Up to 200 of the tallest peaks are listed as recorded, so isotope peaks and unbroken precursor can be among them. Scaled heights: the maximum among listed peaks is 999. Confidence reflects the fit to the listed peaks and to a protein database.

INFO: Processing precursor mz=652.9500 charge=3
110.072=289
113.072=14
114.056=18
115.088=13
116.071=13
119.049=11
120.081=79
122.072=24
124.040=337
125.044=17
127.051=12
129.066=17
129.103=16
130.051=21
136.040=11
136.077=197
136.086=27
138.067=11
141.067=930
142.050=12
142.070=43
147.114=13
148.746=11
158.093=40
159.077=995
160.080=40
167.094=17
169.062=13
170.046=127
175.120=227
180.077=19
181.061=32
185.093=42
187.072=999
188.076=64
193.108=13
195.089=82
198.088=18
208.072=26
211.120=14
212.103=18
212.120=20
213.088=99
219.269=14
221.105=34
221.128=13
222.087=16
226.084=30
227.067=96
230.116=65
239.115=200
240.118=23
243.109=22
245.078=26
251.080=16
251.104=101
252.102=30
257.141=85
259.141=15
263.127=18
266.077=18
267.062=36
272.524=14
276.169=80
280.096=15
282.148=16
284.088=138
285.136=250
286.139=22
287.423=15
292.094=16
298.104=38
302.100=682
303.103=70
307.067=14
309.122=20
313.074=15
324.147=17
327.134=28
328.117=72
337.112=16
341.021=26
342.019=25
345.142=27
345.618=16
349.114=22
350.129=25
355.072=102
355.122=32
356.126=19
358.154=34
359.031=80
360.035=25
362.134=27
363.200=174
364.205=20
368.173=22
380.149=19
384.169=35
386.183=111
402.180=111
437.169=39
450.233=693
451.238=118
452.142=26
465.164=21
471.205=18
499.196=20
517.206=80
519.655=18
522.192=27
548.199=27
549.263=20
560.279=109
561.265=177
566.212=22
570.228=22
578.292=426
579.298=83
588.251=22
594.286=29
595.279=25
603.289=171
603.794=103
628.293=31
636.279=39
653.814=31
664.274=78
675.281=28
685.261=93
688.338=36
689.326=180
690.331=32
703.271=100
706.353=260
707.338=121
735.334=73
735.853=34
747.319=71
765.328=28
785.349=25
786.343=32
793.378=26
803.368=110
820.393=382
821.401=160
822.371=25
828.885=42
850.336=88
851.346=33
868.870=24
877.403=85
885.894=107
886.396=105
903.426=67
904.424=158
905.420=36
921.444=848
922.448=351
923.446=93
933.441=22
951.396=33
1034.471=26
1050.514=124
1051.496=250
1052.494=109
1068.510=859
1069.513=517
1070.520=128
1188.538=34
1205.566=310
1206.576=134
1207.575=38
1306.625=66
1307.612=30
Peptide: GEDADYTHFTNQQSSTR 99%
Mods: none | Formula: C80H117N25O33 | Share of listed intensity explained: 73% | Source protein: Coiled-coil domain-containing protein 50 (CCDC50, Q8IVM0) | Position in protein: 274-290 | Protein's organism: Homo sapiens | Residues whose order the peaks leave open: G1-E2, A4-Y6
Fragment assignments: 175.12 y1 | 276.17 y2 | 363.20 y3 | 450.23 y4 | 578.29 y5 | 706.35 y6 | 820.39 y7 | 921.44 y8 | 1068.51 y9 | 1205.57 y10 | 603.29 y10++ | 1306.63 y11 | 885.89 y15++ | 187.07 b2 | 302.10 b3 | 158.09 y1-NH3 | 259.14 y2-NH3 | 560.28 y5-H2O | 561.27 y5-NH3 | 688.34 y6-H2O | 689.33 y6-NH3 | 803.37 y7-NH3 | 903.43 y8-H2O | 904.42 y8-NH3 | 1051.50 y9-NH3 | 1188.54 y10-NH3 | 594.29 y10-H2O++ | 169.06 b2-H2O | 284.09 b3-H2O | 355.12 b4-H2O | 159.08 a2 | 211.12 internal TH-CO | 221.11 internal TH-H2O | 227.07 internal ED-H2O | 239.12 internal TH | 243.11 internal NQ | 245.08 internal ED | 257.14 internal HF-CO | 285.14 internal HF | 362.13 internal DYT-H2O | 368.17 internal THF-H2O | 380.15 internal DYT | 384.17 internal YTH-H2O | 386.18 internal THF | 402.18 internal YTH | 465.16 internal DADY | 517.21 internal DYTH | 110.07 imm(H) | 120.08 imm(F) | 136.08 imm(Y) | 160.08 a2 isotope | 188.08 b2 isotope | 240.12 internal TH isotope | 286.14 internal HF isotope | 303.10 b3 isotope | 364.21 y3 isotope | 451.24 y4 isotope | 579.30 y5 isotope | 603.79 y10++ isotope | 690.33 y6-NH3 isotope | 821.40 y7 isotope | 886.40 y15++ isotope | 905.42 y8-NH3 isotope | 922.45 y8 isotope | 923.45 y8 2nd isotope | 1052.49 y9-NH3 isotope | 1069.51 y9 isotope | 1070.52 y9 2nd isotope | 1206.58 y10 isotope | 1207.58 y10 2nd isotope

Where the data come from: Sample species: Homo sapiens. The fragmentation method was HCD.